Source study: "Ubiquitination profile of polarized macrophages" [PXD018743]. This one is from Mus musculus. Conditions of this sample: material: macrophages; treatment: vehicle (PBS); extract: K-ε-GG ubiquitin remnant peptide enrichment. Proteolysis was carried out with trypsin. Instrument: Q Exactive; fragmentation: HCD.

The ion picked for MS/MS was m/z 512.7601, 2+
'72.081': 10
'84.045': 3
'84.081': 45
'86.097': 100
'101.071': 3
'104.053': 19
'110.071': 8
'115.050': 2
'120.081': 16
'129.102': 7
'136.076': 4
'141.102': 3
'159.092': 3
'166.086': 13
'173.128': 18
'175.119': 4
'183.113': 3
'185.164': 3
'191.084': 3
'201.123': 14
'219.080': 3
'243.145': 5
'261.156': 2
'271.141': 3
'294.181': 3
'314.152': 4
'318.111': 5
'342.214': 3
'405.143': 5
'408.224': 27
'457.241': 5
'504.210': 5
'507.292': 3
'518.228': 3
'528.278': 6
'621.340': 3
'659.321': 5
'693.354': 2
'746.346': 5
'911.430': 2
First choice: ISMADVK[GG]F
Match confidence: 0.99
Also possible: nothing close
Formula: C45H73N11O14S
Calculated monoisotopic mass: 1023.5059 Da
Mass error: -0.3 ppm
Share of listed intensity explained: 70%
Backbone bonds with an ion: 6 of 7
From protein: Scaffold protein ILK (Ilk, O55222)
Protein positions: 335-342
Protein's organism: Mus musculus
Termini: one end was not made by the enzyme
Peak assignments:
mz,ion
166.09,y1 +F
408.22,y2 +K[GG]
507.29,y3 +V
693.35,y5 +AD
911.43,y7 +SM
201.12,b2 +IS
518.23,b5 +MAD
183.11,b2-18
314.15,b3-18
173.13,a2
191.08,int(SM-28)
219.08,int(SM)
318.11,int(MAD)
342.21,int(VK[GG])
405.14,int(SMAD)
457.24,int(DVK[GG])
528.28,int(ADVK[GG])
72.08,Imm-V
86.10,Imm-L/I
104.05,Imm-M
120.08,Imm-F